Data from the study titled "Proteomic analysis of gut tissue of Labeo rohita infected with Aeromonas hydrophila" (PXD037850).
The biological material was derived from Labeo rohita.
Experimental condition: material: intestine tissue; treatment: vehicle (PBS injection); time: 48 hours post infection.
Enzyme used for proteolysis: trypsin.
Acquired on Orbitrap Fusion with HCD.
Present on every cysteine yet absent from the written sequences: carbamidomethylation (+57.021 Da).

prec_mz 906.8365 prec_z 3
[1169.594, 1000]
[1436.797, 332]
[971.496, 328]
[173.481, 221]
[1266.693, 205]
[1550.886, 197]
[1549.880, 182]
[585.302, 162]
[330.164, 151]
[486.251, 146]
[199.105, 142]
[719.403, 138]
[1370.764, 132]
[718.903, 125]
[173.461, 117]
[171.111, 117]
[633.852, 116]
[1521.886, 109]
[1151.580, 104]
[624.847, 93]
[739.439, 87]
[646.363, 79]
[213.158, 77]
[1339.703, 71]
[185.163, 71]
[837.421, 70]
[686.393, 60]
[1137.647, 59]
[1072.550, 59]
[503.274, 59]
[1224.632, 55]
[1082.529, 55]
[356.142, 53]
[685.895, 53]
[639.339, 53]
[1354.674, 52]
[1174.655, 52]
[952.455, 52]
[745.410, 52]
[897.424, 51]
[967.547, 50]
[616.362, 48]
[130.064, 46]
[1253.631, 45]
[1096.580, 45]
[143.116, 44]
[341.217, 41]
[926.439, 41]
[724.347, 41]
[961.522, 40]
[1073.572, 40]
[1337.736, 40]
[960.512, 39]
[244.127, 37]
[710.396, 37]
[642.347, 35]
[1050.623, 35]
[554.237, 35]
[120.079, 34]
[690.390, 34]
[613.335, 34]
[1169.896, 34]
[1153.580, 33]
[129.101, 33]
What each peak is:
y5 503.27
y6 616.36
y7 745.41
y9 971.50
y9++ 486.25
y10 1072.55
y11 1169.59
y11++ 585.30
y13 1339.70
b2 213.16
b3 341.22
b6 739.44
b9 1050.62
b10 1137.65
b11 1266.69
b11++ 633.85
b12++ 690.39
b13 1436.80
b13++ 718.90
b14 1549.88
y11-H2O 1151.58
b11-H2O++ 624.85
b13-NH3++ 710.40
a2 185.16
a14 1521.89
LG-CO internal 143.12
LG internal 171.11
PT internal 199.11
DK internal 244.13
LSE internal 330.16
PEE internal 356.14
PTPEE internal 554.24
b13++ isotope 719.40
b14 isotope 1550.89
Peptide call: VLQELRPTLSELGIPTPEELGIDKA 99%
Calculated monoisotopic mass: 2717.4851 Da | Mass error: +0.9 ppm | Matched intensity: 72% | Cleavages seen: 14 of 24 | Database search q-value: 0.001 | Observed mass: 2717.488 Da | Specificity: one end was not made by the enzyme | Residues whose order the peaks leave open: V1-L2, E4-R6, P7-L9, P17-E18, G21-A25